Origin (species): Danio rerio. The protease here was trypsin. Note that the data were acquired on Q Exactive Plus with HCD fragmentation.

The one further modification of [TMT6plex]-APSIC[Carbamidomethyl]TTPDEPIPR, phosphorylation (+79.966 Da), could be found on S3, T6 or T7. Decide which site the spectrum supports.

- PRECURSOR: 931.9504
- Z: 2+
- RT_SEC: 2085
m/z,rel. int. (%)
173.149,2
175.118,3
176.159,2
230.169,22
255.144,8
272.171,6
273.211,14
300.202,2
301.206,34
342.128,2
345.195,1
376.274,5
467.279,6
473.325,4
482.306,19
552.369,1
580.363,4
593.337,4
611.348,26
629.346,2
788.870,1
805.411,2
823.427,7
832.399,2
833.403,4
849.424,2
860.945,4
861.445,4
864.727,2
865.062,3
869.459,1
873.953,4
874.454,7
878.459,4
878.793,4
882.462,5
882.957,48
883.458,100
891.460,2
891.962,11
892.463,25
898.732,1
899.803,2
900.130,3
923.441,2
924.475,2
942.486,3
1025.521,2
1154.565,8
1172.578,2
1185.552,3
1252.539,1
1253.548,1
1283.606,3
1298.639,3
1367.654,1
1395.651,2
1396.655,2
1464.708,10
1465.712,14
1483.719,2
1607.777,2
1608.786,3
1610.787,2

S3, not T6, is consistent with y9 at 1025.521, y10 at 1185.552 and y11 at 1298.639. Putting the modification on S3 matches y8 at 924.475, y10 at 1185.552 and y11 at 1298.639; putting it on T7 does not. The modification lies on S3, hence [TMT6plex]-APS[Phospho]IC[Carbamidomethyl]TTPDEPIPR.

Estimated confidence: very strong
Explained peaks: 175.118 -> y1, 230.169 -> cleaved tag, 255.144 -> y2-NH3, 272.171 -> y2, 273.211 -> a1, 301.206 -> b1, 342.128 -> int. PDE, 467.279 -> b3-H3PO4, 482.306 -> y4, 580.363 -> b4-H3PO4, 593.337 -> y5-H2O, 611.348 -> y5, 805.411 -> y7-H2O, 823.427 -> y7, 882.957 -> p-H3PO4++, 883.458 -> p-H3PO4++ isotope, 924.475 -> y8, 942.486 -> b7-H3PO4, 1025.521 -> y9, 1154.565 -> b9-H3PO4, 1185.552 -> y10, 1252.539 -> b9, 1253.548 -> b9 isotope, 1283.606 -> b10-H3PO4, 1298.639 -> y11, 1367.654 -> y12-H3PO4, 1464.708 -> y13-H3PO4, 1465.712 -> y13-H3PO4 isotope